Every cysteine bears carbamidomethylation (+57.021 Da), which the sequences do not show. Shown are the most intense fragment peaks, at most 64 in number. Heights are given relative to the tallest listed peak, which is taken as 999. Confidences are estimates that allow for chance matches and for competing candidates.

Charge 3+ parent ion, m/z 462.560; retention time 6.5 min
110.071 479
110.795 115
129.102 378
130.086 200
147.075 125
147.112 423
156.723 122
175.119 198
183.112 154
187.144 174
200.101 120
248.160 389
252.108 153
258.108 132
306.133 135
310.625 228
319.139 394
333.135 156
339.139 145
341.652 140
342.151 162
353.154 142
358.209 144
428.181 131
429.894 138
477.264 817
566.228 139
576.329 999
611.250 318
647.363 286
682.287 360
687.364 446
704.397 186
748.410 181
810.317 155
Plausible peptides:
* SQHSGNAQVTQTK - very high
Modifications: none
Intensity explained: 64%
Bond coverage: 7 of 12
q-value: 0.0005
Protein: ATP-dependent RNA helicase DDX1 (DDX1, Q92499)
Residues: 269-281
Organism: Homo sapiens
Measured neutral mass: 1384.658 Da
Assigned peaks:
y5	576.329
y4	477.264
imm H	110.071
y6-17	687.364
y1	147.112
y2	248.160
y1-18	129.102
b7	682.287
b6	611.250
y1-17	130.086
y6	704.397
b7-17^2	333.135
y3-18	358.209
b3	353.154
b6^2	306.133
int AQ	200.101

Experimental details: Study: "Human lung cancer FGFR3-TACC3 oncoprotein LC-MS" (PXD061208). The sample material stems from Homo sapiens. The sample: strain: A549; material: cell lysate immunoprecipitate; extract: anti-FLAG immunoprecipitation. Protease: trypsin. Instrument: Orbitrap Exploris 480, HCD.